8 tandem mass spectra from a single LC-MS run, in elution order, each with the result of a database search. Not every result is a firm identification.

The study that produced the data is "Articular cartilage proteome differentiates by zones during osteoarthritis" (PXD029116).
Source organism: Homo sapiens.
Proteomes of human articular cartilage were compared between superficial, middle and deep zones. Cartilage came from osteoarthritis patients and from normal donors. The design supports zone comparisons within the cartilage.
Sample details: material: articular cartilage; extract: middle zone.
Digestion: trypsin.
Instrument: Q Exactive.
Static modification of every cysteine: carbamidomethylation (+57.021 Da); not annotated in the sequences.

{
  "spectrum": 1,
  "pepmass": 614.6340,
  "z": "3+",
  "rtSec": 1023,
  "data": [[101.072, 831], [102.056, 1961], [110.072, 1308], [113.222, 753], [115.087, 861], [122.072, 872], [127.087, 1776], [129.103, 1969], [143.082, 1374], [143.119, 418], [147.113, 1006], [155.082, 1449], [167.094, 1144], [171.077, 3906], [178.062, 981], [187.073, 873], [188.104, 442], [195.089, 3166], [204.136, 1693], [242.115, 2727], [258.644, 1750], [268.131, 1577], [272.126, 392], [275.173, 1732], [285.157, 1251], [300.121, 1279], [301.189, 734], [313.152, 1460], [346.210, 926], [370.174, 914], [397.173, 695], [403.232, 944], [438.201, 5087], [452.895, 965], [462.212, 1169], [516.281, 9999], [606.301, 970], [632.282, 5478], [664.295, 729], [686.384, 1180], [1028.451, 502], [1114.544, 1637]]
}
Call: GHP[+15.9949]GPP[+15.9949]GPP[+15.9949]GEQGLP[+15.9949]GAAGK [fair]
Fragment assignments: 101.072 (immonium Q) | 102.056 (immonium E) | 110.072 (immonium H) | 115.087 (AA-CO internal) | 127.087 (GP-CO internal) | 129.103 (y1-H2O) | 143.082 (AA internal) | 147.113 (y1) | 155.082 (GP internal) | 167.094 (a2) | 171.077 (P[+15.9949]G internal) | 187.073 (GE internal) | 195.089 (b2) | 204.136 (y2) | 242.115 (P[+15.9949]GA internal) | 258.644 (y6 2+) | 268.131 (P[+15.9949]GP internal) | 275.173 (y3) | 300.121 (P[+15.9949]GE internal) | 313.152 (P[+15.9949]GAA internal) | 346.210 (y4) | 370.174 (P[+15.9949]GAAG internal) | 397.173 (PP[+15.9949]GE internal) | 403.232 (y5) | 438.201 (P[+15.9949]GPP[+15.9949]G internal) | 462.212 (b5) | 516.281 (y6) | 632.282 (b7) | 686.384 (y8) | 1028.451 (b11)

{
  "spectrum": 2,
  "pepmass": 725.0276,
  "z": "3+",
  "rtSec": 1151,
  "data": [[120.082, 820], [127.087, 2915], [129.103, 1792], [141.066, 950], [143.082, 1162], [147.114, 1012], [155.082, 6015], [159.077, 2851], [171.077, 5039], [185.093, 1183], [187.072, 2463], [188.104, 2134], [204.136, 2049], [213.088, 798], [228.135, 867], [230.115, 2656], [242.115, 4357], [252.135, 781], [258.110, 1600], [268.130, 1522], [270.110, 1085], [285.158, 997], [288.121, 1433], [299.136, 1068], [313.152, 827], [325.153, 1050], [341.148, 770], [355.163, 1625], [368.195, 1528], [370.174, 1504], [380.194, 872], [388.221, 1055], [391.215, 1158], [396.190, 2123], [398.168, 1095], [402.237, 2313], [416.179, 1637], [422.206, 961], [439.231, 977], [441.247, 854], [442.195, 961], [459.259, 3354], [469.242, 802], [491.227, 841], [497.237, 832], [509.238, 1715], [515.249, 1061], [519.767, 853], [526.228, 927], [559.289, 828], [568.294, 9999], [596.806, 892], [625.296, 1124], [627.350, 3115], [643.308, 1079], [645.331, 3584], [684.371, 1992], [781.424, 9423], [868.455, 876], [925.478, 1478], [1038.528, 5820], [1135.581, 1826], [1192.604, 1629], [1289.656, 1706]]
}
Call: GETGAVGAP[+15.9949]GAPGPP[+15.9949]GSPGPAGPTGK [fair]
Fragment assignments: 127.087 (PG-CO internal) | 129.103 (y1-H2O) | 143.082 (P[+15.9949]G-CO internal) | 147.114 (y1) | 155.082 (PG internal) | 159.077 (a2) | 171.077 (P[+15.9949]G internal) | 185.093 (AP[+15.9949] internal) | 187.072 (b2) | 204.136 (y2) | 228.135 (GAV internal) | 230.115 (TGA internal) | 242.115 (GAP[+15.9949] internal) | 252.135 (PGP internal) | 258.110 (P[+15.9949]GS internal) | 268.130 (GPP[+15.9949] internal) | 270.110 (b3-H2O) | 285.158 (GAVG internal) | 288.121 (b3) | 299.136 (GAP[+15.9949]G internal) | 313.152 (AP[+15.9949]GA internal) | 325.153 (GPP[+15.9949]G internal) | 355.163 (PP[+15.9949]GS internal) | 380.194 (PGPAG internal) | 391.215 (y9 2+) | 396.190 (P[+15.9949]GAPG internal) | 398.168 (b5-H2O) | 402.237 (y4) | 416.179 (b5) | 422.206 (PGPP[+15.9949]G internal) | 441.247 (y5-H2O) | 459.259 (y5) | 497.237 (b6-H2O) | 509.238 (PGPP[+15.9949]GS internal) | 515.249 (b6) | 519.767 (y12 2+) | 559.289 (y13-H2O 2+) | 568.294 (y13 2+) | 596.806 (y14 2+) | 625.296 (b8-H2O) | 627.350 (y7) | 643.308 (b8) | 645.331 (y15 2+) | 684.371 (y8) | 781.424 (y9) | 868.455 (y10) | 925.478 (y11) | 1038.528 (y12) | 1135.581 (y13) | 1192.604 (y14) | 1289.656 (y15)

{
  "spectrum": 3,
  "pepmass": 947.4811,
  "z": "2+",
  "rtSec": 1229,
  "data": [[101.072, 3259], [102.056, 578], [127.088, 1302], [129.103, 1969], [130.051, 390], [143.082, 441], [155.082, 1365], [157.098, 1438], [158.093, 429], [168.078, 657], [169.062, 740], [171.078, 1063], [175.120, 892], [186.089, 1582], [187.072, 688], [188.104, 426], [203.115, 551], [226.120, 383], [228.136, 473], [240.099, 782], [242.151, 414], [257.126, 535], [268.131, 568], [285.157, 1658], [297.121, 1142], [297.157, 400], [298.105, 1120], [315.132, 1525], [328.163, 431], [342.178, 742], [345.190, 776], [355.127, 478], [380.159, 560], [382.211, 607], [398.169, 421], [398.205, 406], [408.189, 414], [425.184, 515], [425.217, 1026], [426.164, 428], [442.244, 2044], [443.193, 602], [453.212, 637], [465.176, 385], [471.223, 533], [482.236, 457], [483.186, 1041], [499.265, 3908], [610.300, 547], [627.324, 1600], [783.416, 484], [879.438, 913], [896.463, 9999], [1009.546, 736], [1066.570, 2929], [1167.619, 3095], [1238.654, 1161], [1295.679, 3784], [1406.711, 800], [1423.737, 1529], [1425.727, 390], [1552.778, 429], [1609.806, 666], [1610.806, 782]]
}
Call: GVQGEQGATGLP[+15.9949]GVQGPP[+15.9949]GR [fair]
Fragment assignments: 101.072 (immonium Q) | 102.056 (immonium E) | 127.088 (GP-CO internal) | 129.103 (a2) | 143.082 (P[+15.9949]G-CO internal) | 155.082 (GP internal) | 157.098 (b2) | 158.093 (y1-NH3) | 169.062 (GE-H2O internal) | 171.078 (P[+15.9949]G internal) | 175.120 (y1) | 186.089 (QG internal) | 187.072 (GE internal) | 228.136 (VQ internal) | 257.126 (QGA internal) | 268.131 (b3-NH3) | 285.157 (b3) | 297.121 (QGE-H2O internal) | 315.132 (QGE internal) | 328.163 (y3-NH3) | 342.178 (b4) | 345.190 (y3) | 382.211 (VQGP internal) | 398.205 (P[+15.9949]GVQ internal) | 425.217 (y4-NH3) | 442.244 (y4) | 443.193 (QGEQ internal) | 453.212 (b5-H2O) | 471.223 (b5) | 482.236 (y5-NH3) | 499.265 (y5) | 610.300 (y6-NH3) | 627.324 (y6) | 783.416 (y8) | 879.438 (y9-NH3) | 896.463 (y9) | 1009.546 (y10) | 1066.570 (y11) | 1167.619 (y12) | 1238.654 (y13) | 1295.679 (y14) | 1406.711 (y15-NH3) | 1423.737 (y15) | 1552.778 (y16) | 1609.806 (y17) | 1610.806 (y17 isotope)

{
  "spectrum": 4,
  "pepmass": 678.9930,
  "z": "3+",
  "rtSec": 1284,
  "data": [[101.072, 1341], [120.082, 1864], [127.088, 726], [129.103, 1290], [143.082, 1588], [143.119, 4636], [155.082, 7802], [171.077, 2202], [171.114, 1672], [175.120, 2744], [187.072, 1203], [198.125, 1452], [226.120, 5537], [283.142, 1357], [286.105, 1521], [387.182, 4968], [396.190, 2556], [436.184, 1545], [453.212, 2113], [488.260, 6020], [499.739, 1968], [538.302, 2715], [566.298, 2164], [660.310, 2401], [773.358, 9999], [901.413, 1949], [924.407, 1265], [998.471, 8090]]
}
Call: GLDGEP[+15.9949]GPQGLPGAP[+15.9949]GDQGQR [speculative]
Fragment assignments: 101.072 (immonium Q) | 127.088 (GP-CO internal) | 143.082 (P[+15.9949]G-CO internal) | 143.119 (a2) | 155.082 (GP internal) | 171.077 (P[+15.9949]G internal) | 171.114 (b2) | 175.120 (y1) | 187.072 (GE internal) | 198.125 (PQ-CO internal) | 226.120 (PQ internal) | 283.142 (GPQ internal) | 286.105 (P[+15.9949]GD internal) | 387.182 (y7 2+) | 396.190 (P[+15.9949]GPQ internal) | 453.212 (P[+15.9949]GPQG internal) | 488.260 (y4) | 499.739 (y10 2+) | 566.298 (P[+15.9949]GPQGL internal) | 660.310 (y6) | 773.358 (y7) | 901.413 (y9) | 924.407 (b10) | 998.471 (y10)

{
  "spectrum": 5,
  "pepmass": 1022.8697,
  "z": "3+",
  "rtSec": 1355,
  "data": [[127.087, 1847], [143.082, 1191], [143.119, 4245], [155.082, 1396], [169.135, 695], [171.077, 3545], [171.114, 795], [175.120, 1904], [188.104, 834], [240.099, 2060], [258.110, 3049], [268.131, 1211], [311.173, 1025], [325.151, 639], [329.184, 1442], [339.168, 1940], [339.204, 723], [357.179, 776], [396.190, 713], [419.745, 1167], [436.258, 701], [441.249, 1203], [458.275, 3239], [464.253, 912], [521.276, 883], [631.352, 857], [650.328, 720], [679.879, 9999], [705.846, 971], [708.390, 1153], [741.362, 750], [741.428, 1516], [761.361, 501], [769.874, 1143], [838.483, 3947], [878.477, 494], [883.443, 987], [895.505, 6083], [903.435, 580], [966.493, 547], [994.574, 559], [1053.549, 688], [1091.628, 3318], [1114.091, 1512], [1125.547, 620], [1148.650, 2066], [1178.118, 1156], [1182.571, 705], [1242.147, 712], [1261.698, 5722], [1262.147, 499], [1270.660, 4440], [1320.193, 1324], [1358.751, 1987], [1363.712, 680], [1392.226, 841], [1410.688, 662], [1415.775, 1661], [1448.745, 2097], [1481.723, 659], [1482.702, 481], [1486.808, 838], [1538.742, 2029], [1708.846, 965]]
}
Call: GLP[+15.9949]GSVGQQGRP[+15.9949]GATGQAGPP[+15.9949]GPVGPP[+15.9949]GLP[+15.9949]GLR [fair]
Fragment assignments: 127.087 (GP-CO internal) | 143.082 (P[+15.9949]G-CO internal) | 143.119 (a2) | 155.082 (GP internal) | 171.077 (P[+15.9949]G internal) | 171.114 (b2) | 175.120 (y1) | 240.099 (P[+15.9949]GS-H2O internal) | 258.110 (P[+15.9949]GS internal) | 268.131 (GPP[+15.9949] internal) | 311.173 (GPVG internal) | 325.151 (GPP[+15.9949]G internal) | 339.168 (AGPP[+15.9949] internal) | 357.179 (P[+15.9949]GSV internal) | 419.745 (y8 2+) | 441.249 (y4-NH3) | 458.275 (y4) | 464.253 (PP[+15.9949]GPV internal) | 521.276 (PP[+15.9949]GPVG internal) | 631.352 (y13 2+) | 679.879 (y14 2+) | 708.390 (y15 2+) | 741.428 (y7) | 838.483 (y8) | 878.477 (y9-NH3) | 895.505 (y9) | 994.574 (y10) | 1053.549 (b11) | 1091.628 (y11) | 1114.091 (y24 2+) | 1148.650 (y12) | 1178.118 (y25 2+) | 1242.147 (y26 2+) | 1261.698 (y13) | 1262.147 (y27-NH3 2+) | 1270.660 (y27 2+) | 1320.193 (y28 2+) | 1358.751 (y14) | 1363.712 (y29 2+) | 1392.226 (y30 2+) | 1415.775 (y15) | 1448.745 (y31 2+) | 1486.808 (y16) | 1708.846 (b19)

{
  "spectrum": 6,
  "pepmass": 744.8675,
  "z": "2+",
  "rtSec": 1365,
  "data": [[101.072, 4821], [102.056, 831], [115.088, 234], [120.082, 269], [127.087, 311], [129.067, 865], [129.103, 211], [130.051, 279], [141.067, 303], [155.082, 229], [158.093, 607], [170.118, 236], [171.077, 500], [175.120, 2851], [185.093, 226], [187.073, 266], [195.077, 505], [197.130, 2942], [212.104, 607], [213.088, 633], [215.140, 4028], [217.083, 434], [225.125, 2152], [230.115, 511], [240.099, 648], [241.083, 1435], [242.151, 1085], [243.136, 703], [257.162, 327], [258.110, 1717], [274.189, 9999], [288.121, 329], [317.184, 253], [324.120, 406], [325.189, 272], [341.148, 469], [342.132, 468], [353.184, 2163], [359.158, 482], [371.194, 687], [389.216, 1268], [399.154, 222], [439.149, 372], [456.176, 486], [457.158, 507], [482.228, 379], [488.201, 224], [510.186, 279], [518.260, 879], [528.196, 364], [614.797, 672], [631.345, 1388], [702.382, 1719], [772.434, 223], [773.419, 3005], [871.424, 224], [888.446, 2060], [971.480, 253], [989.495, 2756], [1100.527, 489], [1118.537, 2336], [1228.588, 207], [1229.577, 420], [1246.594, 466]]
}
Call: ELQETN[+0.9840]AALQ[+0.9840]DVR [firm]
PTMs: deamidation on N6 and deamidation on Q10 | Calculated mass: 1487.7104 Da | Explained intensity: 79% | Bonds covered: 11 of 12
Fragment assignments: 101.072 (immonium Q) | 102.056 (a1) | 158.093 (y1-NH3) | 175.120 (y1) | 187.073 (N[+0.9840]A internal) | 215.140 (a2) | 217.083 (TN[+0.9840] internal) | 225.125 (b2-H2O) | 230.115 (QE-CO internal) | 240.099 (QE-H2O internal) | 242.151 (LQ internal) | 243.136 (b2) | 257.162 (y2-NH3) | 258.110 (QE internal) | 274.189 (y2) | 288.121 (TN[+0.9840]A internal) | 341.148 (QET-H2O internal) | 353.184 (b3-H2O) | 359.158 (QET internal) | 371.194 (b3) | 389.216 (y3) | 482.228 (b4-H2O) | 518.260 (y4) | 614.797 (y11-H2O 2+) | 631.345 (y5) | 702.382 (y6) | 773.419 (y7) | 871.424 (y8-NH3) | 888.446 (y8) | 971.480 (b9) | 989.495 (y9) | 1100.527 (b10) | 1118.537 (y10) | 1228.588 (y11-H2O) | 1229.577 (y11-NH3) | 1246.594 (y11)

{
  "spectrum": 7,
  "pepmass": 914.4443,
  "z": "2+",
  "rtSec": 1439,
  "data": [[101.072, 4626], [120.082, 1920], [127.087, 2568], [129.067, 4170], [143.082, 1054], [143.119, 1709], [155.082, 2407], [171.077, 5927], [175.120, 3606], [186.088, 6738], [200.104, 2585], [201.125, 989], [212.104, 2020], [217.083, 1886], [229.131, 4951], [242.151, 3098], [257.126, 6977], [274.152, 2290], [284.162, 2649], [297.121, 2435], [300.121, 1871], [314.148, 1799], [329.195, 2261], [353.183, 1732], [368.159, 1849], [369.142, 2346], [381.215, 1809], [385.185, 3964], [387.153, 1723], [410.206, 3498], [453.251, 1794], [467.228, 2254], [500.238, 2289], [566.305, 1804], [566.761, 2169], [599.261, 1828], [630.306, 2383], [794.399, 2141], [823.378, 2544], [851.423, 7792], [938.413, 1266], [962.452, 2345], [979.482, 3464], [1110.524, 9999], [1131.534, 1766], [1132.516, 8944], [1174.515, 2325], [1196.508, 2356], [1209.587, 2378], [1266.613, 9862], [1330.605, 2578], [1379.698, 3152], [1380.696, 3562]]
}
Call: AGGAQLGVMQGPMGP[+15.9949]MGPR [speculative] or AGGAQLGVMQGPMGPM[+15.9949]GPR [speculative] or AGGAQLGVM[+15.9949]QGPMGPMGPR [speculative]
Positional isomers that this scan does not fully resolve.
Fragment assignments under the best match: 101.072 (a2) | 129.067 (b2) | 175.120 (y1) | 186.088 (b3) | 229.131 (a4) | 257.126 (b4) | 314.148 (GGAQ internal) | 329.195 (y3) | 368.159 (b5-NH3) | 385.185 (b5) | 630.306 (y6) | 1174.515 (y11) | 1330.605 (y13)

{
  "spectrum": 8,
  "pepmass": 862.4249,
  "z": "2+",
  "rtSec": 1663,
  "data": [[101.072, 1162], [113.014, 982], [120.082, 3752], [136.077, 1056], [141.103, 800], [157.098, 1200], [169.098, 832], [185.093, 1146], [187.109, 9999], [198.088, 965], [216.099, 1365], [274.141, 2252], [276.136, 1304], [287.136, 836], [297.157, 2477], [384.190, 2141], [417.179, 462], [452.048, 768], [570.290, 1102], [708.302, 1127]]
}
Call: QSAFQYLQSTPAQSPA [good]
PTMs: none | Calculated mass: 1722.8213 Da | Explained intensity: 93% | Bonds covered: 5 of 15
Fragment assignments: 101.072 (a1) | 120.082 (immonium F) | 136.077 (immonium Y) | 157.098 (SP-CO internal) | 169.098 (y2-H2O) | 185.093 (SP internal) | 187.109 (y2) | 198.088 (b2-H2O) | 216.099 (b2) | 274.141 (y3) | 276.136 (FQ internal) | 287.136 (b3) | 297.157 (PAQ internal) | 384.190 (y4-H2O) | 417.179 (b4-NH3) | 570.290 (y6) | 708.302 (b6-NH3)